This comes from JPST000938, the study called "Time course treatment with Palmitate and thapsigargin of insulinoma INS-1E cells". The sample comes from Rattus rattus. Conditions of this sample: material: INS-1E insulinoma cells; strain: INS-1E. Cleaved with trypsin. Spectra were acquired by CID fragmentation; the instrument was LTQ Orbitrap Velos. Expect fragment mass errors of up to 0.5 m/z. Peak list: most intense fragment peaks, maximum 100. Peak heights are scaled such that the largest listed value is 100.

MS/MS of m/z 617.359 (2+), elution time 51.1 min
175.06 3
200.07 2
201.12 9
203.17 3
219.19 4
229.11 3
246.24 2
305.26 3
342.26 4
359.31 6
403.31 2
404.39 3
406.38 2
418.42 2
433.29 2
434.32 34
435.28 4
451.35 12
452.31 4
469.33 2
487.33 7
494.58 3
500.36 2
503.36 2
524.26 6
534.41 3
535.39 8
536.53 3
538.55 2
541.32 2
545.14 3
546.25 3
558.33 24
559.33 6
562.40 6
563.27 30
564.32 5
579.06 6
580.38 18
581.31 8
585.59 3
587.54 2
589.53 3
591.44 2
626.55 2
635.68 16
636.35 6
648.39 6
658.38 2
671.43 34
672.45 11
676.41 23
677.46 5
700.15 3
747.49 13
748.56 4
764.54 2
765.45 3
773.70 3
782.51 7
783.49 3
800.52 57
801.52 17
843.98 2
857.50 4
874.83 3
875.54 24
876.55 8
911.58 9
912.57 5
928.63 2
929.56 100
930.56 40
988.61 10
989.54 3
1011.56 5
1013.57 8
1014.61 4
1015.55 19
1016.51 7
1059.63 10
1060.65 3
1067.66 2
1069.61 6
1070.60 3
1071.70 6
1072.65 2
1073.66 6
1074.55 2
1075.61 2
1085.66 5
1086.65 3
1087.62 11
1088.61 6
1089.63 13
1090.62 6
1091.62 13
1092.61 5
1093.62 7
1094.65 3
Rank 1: [+304.2054]-EEIAQLAR
Reliability: confident, 99%
Modifications: an iTRAQ 8-plex tag on the N-terminus; Monoisotopic mass: 1232.7032 Da; Matched intensity: 45%; Order not shown by the fragments: none
What each peak is:
  175.06 y1
  246.24 y2
  342.26 y3-NH3
  359.31 y3
  406.38 a1
  434.32 b1
  435.28 b1 iso1
  487.33 y4
  535.39 a2
  541.32 y5-NH3
  558.33 y5
  559.33 y5 iso1
  563.27 b2
  564.32 b2 iso1
  648.39 a3
  658.38 b3-H2O
  671.43 y6
  672.45 y6 iso1
  676.41 b3
  677.46 b3 iso1
  747.49 b4
  748.56 b4 iso1
  782.51 y7-H2O
  800.52 y7
  801.52 y7 iso1
  857.50 b5-H2O
  875.54 b5
  876.55 b5 iso1
  988.61 b6
  989.54 b6 iso1
  1059.63 b7
  1060.65 b7 iso1